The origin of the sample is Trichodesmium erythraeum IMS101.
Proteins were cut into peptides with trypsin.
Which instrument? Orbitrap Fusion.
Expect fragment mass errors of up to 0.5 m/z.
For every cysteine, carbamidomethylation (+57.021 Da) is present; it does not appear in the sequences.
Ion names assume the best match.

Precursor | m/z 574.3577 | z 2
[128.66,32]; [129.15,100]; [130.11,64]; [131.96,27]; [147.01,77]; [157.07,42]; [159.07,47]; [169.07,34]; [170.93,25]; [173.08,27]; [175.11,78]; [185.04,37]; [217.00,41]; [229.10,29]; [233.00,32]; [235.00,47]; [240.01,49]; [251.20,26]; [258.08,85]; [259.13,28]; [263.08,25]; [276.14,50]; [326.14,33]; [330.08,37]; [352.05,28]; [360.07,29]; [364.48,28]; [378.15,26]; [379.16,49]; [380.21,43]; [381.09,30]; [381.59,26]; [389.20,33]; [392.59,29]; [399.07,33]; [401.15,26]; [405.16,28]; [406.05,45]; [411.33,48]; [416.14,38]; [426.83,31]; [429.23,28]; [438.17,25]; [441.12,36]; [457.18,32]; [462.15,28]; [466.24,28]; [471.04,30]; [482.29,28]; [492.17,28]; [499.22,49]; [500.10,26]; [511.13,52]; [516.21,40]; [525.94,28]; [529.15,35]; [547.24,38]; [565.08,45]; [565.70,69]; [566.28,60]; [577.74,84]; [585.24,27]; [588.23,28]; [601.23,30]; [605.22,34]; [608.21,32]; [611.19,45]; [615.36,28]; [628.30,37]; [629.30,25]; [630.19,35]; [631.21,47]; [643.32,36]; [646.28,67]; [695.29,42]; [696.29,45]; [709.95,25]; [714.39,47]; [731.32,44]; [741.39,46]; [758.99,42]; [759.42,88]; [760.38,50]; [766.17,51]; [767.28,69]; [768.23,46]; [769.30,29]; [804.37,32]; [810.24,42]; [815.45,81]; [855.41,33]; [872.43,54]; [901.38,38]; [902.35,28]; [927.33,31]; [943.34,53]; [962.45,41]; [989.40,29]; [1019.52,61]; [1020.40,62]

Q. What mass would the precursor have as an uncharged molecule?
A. 1146.701 Da, calculated as (m/z − 1.00728) × 2.

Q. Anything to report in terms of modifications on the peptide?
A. No, there is none to report.

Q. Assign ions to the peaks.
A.
- y1, 147.01
- y2, 276.14
- y3, 389.20
- y5, 615.36
- y6, 714.39
- y7, 815.45
- y8, 962.45
- y9, 1019.52
- b6, 646.28
- b7, 759.42
- b8, 872.43
- b4-18, 416.14
- precursor-18^2, 565.08
- b7 iso1, 760.38

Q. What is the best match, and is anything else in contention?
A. KGFTVLLLEK [99%]

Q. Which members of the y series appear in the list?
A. y1, y2, y3, y5, y6, y7, y8 and y9.

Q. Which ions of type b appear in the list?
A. b6, b7 and b8.

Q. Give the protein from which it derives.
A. FAD dependent oxidoreductase (Tery_2018, Q113Q8), residues 29 to 38.

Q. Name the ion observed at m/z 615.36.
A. The ion y5 gives the peak at m/z 615.36; it corresponds to the last 5 residues (LLLEK), charge 1+.